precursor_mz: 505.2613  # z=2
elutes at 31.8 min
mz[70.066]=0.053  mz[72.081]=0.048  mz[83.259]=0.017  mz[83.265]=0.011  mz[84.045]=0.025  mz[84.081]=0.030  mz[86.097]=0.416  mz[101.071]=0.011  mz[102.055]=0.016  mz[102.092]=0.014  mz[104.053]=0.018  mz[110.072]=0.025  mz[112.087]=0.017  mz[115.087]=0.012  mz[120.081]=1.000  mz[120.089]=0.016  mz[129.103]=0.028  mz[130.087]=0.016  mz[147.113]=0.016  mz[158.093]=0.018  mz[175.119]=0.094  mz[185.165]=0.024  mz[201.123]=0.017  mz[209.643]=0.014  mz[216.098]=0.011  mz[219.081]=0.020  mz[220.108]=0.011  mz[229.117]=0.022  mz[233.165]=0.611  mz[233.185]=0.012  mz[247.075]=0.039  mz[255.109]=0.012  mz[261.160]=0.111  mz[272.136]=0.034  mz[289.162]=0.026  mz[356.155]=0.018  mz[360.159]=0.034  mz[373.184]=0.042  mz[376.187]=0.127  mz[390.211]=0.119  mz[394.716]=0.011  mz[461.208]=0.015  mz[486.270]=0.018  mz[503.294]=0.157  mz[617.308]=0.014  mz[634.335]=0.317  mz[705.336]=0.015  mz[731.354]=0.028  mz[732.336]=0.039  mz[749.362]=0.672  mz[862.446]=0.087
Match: FLDMLTNR (confidence 0.99)
Modified residues: none | Mass error: +1.8 ppm | Precursor neutral mass: 1008.508 Da | Residues the ladder does not order: none
Marked peaks: [(86.10, "imm L/I"), (104.05, "imm M"), (112.09, "imm R-17"), (120.08, "imm F"), (158.09, "y1-17"), (175.12, "y1"), (201.12, "int LD-28"), (216.10, "int TN"), (219.08, "int DM-28"), (229.12, "int LD"), (233.17, "a2"), (247.08, "int DM"), (261.16, "b2"), (272.14, "y2-17"), (289.16, "y2"), (360.16, "int LDM"), (373.18, "y3-17"), (376.19, "b3"), (390.21, "y3"), (461.21, "int DMLT"), (486.27, "y4-17"), (503.29, "y4"), (617.31, "y5-17"), (634.34, "y5"), (731.35, "y6-18"), (732.34, "y6-17"), (749.36, "y6"), (862.45, "y7")]

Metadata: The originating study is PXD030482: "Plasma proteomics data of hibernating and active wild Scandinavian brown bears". Biological source: Ursus arctos arctos. Sample conditions: material: blood plasma (EDTA); extract: 50K MWCO filter permeate. The proteins underwent trypsin digestion. Fragmentation was carried out by HCD, with Q Exactive HF as the instrument.